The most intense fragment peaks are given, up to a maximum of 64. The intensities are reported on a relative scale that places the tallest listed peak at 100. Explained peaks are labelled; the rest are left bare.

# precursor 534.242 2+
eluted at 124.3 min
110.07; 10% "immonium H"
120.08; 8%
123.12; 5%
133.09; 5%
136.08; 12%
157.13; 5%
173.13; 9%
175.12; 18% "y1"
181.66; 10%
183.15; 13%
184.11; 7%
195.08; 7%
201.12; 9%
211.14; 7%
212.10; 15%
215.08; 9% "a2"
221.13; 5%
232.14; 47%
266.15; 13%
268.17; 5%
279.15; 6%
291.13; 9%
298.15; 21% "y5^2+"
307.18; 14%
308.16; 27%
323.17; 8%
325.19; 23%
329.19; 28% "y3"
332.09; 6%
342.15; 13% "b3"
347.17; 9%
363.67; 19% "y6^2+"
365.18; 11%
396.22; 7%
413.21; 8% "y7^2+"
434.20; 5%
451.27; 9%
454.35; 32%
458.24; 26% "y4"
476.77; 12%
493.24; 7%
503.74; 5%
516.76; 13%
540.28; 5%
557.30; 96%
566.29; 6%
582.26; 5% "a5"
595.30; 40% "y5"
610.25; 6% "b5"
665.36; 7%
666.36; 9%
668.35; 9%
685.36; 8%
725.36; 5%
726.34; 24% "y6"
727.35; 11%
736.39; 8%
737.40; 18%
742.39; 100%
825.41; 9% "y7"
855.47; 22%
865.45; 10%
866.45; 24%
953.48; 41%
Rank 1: C[Pyro-carbamidomethyl]VVMHEGPR (fair)
Observed mass: 1066.469 Da

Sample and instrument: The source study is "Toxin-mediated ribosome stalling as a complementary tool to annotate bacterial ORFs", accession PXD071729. Sample species: Mycobacterium tuberculosis H37Rv. Proteolysis was carried out with trypsin. Instrument used: Orbitrap Eclipse.